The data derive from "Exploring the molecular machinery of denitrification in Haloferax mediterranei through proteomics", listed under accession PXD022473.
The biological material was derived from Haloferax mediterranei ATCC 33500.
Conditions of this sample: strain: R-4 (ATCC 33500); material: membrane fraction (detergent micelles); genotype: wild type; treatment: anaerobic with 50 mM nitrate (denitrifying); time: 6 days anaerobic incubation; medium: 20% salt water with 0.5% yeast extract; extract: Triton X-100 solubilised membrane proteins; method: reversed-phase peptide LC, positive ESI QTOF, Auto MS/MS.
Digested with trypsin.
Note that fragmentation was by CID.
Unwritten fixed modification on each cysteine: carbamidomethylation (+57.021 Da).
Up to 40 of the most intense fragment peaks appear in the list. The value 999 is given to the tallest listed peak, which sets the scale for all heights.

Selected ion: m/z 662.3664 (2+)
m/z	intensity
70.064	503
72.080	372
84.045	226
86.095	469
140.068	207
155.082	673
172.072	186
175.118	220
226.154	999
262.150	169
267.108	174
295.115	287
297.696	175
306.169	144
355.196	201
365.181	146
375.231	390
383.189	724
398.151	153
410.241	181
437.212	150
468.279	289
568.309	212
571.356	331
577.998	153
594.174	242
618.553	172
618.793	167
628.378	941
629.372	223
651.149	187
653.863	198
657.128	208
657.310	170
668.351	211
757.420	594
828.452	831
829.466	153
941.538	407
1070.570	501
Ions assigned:
175.12: y1 +R
262.15: y2 +S
375.23: y3 +I
571.36: y5 +PV
628.38: y6 +G
757.42: y7 +E
828.45: y8 +A
941.54: y9 +L
1070.57: y10 +E
155.08: b2 +GP
383.19: b4 +VE
365.18: b4-H2O
226.15: a3
355.20: a4
653.86: precursor-NH3++
70.06: immonium P
72.08: immonium V
84.05: immonium E-H2O
86.10: immonium L/I
Best match: GPVELAEGPVISR
Chance of being right: 0.99
Other possibilities: none
Monoisotopic mass: 1322.7194 Da; Precursor mass error: -0.9 ppm; Intensity explained: 69%; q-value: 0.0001; Protein's organism: Haloferax mediterranei; Precursor neutral mass: 1322.718 Da